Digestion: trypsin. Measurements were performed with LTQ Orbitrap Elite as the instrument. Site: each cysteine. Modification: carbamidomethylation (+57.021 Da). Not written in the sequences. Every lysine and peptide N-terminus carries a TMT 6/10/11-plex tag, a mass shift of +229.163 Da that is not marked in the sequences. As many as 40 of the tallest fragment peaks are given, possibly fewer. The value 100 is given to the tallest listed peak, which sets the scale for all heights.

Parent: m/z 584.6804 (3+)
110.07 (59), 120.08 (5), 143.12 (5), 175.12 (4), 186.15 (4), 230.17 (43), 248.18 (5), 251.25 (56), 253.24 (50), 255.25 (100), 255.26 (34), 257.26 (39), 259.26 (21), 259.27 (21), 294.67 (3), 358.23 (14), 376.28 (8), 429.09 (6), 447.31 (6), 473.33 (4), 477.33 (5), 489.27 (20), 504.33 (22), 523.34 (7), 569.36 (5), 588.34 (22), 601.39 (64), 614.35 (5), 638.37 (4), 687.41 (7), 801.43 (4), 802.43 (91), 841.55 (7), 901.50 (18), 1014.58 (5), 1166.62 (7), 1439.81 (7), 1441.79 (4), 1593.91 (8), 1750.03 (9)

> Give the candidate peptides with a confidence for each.
#1 QMVVDVLHPGKA 99%

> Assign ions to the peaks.
110.07 = H immonium, 230.17 = whole tag, 358.23 = b1, 447.31 = y2, 489.27 = b2, 504.33 = y3, 588.34 = b3, 601.39 = y4, 687.41 = b4, 802.43 = b5, 901.50 = b6, 1014.58 = b7

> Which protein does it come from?
40S ribosomal protein S24 (A0A3Q2D381), residues 22 to 33; it is shared, with other genes numbering 2.